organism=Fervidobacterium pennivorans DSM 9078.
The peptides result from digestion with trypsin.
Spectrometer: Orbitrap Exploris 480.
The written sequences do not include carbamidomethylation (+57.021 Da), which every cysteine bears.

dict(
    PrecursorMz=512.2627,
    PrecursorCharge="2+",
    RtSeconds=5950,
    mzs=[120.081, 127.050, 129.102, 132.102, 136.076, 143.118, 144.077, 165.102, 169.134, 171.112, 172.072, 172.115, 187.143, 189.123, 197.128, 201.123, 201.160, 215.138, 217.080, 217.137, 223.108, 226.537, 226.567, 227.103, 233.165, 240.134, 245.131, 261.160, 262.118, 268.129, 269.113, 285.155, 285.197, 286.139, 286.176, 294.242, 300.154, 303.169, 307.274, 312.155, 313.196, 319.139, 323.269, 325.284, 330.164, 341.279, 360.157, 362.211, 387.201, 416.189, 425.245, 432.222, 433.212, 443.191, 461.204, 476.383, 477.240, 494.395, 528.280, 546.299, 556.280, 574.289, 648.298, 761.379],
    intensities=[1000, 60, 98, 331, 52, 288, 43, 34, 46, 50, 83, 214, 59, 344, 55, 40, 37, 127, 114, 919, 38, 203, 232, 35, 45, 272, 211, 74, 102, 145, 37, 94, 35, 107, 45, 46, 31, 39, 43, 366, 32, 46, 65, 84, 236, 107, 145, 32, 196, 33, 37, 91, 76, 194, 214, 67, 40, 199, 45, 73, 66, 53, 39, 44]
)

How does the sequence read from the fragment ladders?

For precursor m/z 512.2627 and charge 2+: neutral mass 1022.511 Da.

Starting from water plus a proton (19.018), the y series reads from the C-terminus:
y1 132.102: +113.084 = L/I
y2 189.123: +57.021 = G
y3 303.169: +114.046 = N
What is left from the last y ion to MH+: 720.35 = an unassigned stretch

b ladder as read from the N-terminus, with a proton (1.007) as the base:
b2 245.131: +244.124 = a gap (could be F + P, or L/I + M, in either order)
b3 360.157: +115.026 = D
b4 461.204: +101.047 = T
b5 574.289: +113.085 = L/I

Joining the ladders at b 574.289 and y 303.169: 147.07 = F

Together the steps give (244.124 Da)DTLFNGL, with each open stretch written as its mass. I and L are not distinguished.

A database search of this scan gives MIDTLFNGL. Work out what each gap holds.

Gap 244.124 -> MI (244.125)
Calculated mass 1022.511 Da; observed 1022.511 Da.

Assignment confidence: 99%
Fragment assignments: 132.102 y1; 189.123 y2; 303.169 y3; 245.131 b2; 360.157 b3; 461.204 b4; 574.289 b5; 171.112 y2-H2O; 285.155 y3-H2O; 286.139 y3-NH3; 432.222 y4-H2O; 433.212 y4-NH3; 761.379 y7-H2O; 443.191 b4-H2O; 556.280 b5-H2O; 217.137 a2; 144.077 internal-NG-CO; 172.072 internal-NG; 187.143 internal-TL-CO; 197.128 internal-TL-H2O; 215.138 internal-TL; 217.080 internal-DT; 233.165 internal-LF-CO; 261.160 internal-LF; 262.118 internal-FN; 312.155 internal-IDT-H2O; 319.139 internal-FNG; 330.164 internal-IDT; 120.081 Imm-F